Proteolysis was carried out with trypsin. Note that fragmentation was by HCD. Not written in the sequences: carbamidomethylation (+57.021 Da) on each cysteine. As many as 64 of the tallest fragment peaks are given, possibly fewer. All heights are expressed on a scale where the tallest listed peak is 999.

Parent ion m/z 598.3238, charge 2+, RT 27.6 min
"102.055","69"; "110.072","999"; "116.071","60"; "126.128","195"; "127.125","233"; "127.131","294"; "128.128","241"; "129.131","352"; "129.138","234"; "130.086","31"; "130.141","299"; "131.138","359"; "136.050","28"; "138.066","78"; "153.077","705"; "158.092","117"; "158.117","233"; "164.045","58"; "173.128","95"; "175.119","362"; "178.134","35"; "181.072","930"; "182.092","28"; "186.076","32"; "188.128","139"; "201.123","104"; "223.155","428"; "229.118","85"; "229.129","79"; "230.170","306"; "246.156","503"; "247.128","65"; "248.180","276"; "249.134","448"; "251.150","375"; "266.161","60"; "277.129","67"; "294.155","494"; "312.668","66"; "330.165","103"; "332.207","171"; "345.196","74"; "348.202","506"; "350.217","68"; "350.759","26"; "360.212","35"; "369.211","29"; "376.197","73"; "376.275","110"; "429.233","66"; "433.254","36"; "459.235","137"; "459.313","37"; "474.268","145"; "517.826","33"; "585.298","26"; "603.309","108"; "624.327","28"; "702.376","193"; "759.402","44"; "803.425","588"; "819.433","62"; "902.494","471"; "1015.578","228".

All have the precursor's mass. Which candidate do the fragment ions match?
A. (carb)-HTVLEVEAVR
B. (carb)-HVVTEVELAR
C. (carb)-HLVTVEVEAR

Answer: C, (carb)-HLVTVEVEAR.

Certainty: almost certain
Annotated peaks:
immonium E 102.055
immonium H 110.072
a1 153.077
y1-NH3 158.092
VT-CO internal 173.128
y1 175.119
b1 181.072
VT internal 201.123
VE internal 229.118
y2-NH3 229.129
y2 246.156
a2 266.161
b2 294.155
TVE internal 330.165
VTVE internal 429.233
y4 474.268
y5-H2O 585.298
y5 603.309
y6 702.376
y7 803.425
y8 902.494
y9 1015.578